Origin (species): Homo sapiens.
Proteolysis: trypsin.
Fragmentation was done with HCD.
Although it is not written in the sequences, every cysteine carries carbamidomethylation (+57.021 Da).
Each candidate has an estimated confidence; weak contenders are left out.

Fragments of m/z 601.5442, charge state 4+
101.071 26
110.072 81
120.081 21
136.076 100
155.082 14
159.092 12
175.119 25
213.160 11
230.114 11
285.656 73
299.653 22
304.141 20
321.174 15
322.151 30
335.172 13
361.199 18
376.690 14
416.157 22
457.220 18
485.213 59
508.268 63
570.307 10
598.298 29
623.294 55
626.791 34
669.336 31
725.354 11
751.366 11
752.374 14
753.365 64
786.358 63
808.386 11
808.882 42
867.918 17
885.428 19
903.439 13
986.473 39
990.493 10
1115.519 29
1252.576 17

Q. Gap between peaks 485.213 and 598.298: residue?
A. Subtraction gives 113.085, which matches the residue mass of leucine or isoleucine (L/I) (113.084).

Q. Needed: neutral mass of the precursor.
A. (m/z − 1.00728) × 4 = 2402.148 Da.

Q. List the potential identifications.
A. PSHYIATQGPVHETVYDFWR 99%

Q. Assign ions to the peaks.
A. 136.076 (immonium Y), 110.072 (immonium H), 753.365 (y12(2+)), 508.268 (y3), 786.358 (y5), 485.213 (b4), 623.294 (y4), 808.882 (y13-NH3(2+)), 986.473 (y7), 626.791 (y9(2+)), 669.336 (b6), 322.151 (b3), 598.298 (b5), 1115.519 (y8), 101.071 (immonium Q), 175.119 (y1), 299.653 (b5(2+)), 120.081 (immonium F), 304.141 (b3-H2O), 885.428 (y6), 361.199 (y2), 457.220 (a4), 1252.576 (y9), 867.918 (y14(2+)), 155.082 (internal GP), 752.374 (b7-H2O), 376.690 (b7-H2O(2+)), 335.172 (b6(2+)), 903.439 (y15(2+)), 159.092 (immonium W), 808.386 (y13-H2O(2+)), 230.114 (internal TQ), 570.307 (a5)

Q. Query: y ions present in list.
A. y1, y2, y3, y4, y5, y6, y7, y8, y9, y12, y14 and y15.

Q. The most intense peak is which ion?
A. The peak at m/z 136.076 belongs to immonium Y, i.e. the immonium ion of tyrosine.